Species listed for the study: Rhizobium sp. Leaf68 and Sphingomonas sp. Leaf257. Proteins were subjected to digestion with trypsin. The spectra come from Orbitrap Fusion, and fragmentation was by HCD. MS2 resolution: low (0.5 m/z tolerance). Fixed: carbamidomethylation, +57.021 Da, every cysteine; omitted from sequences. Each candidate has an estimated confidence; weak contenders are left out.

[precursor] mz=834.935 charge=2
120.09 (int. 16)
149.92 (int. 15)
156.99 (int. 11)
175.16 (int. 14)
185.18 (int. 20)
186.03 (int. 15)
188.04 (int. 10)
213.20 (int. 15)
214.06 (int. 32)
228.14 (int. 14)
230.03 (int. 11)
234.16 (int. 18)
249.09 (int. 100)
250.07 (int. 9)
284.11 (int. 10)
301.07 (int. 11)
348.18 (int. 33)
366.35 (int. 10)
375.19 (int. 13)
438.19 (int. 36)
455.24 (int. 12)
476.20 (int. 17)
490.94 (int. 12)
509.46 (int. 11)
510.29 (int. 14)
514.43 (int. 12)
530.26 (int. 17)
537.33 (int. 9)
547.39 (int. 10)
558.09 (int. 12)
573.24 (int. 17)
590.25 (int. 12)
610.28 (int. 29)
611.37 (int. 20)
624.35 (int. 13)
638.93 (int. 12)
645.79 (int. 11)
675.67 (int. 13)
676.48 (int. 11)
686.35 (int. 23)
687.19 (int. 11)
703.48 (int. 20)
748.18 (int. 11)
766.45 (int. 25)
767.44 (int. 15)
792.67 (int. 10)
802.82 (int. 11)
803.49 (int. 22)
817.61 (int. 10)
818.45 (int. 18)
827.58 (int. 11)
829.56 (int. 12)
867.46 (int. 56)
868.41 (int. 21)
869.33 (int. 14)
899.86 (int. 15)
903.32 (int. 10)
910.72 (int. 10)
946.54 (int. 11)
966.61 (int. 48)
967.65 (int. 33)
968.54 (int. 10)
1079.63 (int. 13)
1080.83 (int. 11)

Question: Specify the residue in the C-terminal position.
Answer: K (lysine).

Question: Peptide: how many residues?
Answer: A total of 16 residues.

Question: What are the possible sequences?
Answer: TM(+15.99)VQNLVTGVTAGFSK
Reliability: 99%

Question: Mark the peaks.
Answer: F immonium 120.09, y2 234.16, b2 249.09, b3 348.18, y4 438.19, b4 476.20, b5-NH3 573.24, b5 590.25, y6 610.28, b6-NH3 686.35, b6-NH3 13C 687.19, b6 703.48, y8 766.45, y8 13C 767.44, y9 867.46, y9 13C 868.41, y10 966.61, y10 13C 967.65, y11 1079.63

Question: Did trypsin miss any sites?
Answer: None.

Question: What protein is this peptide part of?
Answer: Large ribosomal subunit protein uL6 (rplF, A0A147ITQ4, Sphingomonas sanguinis), residues 70 to 85.

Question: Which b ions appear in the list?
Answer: b2, b3, b4, b5 and b6.